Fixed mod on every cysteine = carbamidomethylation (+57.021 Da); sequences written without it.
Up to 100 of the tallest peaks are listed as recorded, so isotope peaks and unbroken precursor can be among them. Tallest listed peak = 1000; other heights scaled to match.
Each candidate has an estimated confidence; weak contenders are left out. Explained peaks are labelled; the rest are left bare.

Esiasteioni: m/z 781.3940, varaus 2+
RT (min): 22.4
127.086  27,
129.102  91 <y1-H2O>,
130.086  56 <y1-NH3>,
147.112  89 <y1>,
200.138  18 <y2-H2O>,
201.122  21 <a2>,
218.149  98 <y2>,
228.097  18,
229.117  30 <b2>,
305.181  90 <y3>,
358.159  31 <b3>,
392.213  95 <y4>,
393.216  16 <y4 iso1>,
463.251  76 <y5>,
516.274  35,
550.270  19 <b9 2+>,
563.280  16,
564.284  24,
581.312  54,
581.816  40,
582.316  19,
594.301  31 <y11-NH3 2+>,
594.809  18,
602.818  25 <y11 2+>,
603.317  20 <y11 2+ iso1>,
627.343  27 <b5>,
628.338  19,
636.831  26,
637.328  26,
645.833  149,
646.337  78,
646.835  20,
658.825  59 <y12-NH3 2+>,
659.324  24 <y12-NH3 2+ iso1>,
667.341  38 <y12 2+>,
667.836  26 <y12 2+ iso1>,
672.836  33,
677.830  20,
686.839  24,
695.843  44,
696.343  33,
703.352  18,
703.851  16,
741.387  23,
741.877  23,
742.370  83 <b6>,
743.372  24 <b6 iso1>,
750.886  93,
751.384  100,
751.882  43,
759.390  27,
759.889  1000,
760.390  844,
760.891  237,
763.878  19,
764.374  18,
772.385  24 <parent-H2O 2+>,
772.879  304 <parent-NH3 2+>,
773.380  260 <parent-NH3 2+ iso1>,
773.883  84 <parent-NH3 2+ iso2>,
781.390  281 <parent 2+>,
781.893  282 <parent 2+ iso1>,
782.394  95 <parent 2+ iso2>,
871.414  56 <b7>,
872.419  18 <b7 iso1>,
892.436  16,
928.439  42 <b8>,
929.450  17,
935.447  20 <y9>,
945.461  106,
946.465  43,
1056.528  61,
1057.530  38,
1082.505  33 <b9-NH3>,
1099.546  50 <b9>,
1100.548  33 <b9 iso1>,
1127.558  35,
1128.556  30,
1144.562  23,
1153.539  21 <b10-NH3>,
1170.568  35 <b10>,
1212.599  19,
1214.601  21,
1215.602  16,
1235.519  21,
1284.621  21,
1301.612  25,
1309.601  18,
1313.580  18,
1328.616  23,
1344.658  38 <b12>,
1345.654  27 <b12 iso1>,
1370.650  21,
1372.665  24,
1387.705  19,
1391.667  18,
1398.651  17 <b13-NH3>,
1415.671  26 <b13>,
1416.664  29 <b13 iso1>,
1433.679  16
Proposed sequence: LDELRDEGK[+43.0058]ASSAK
Confidence: probable
Matched intensity: 43% | Cleavages seen: 11 of 13 | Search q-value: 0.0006 | Protein's organism: Homo sapiens | Precursor neutral mass: 1560.773 Da | Stretches of unproven order: L1-D2, L4-R5

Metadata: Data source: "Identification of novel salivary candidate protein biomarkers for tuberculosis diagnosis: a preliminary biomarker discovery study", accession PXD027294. In terms of species, the sample is from Homo sapiens. Conditions of this sample: material: saliva. The sample was digested using trypsin. The instrument in this experiment was Q Exactive; ions were fragmented by HCD.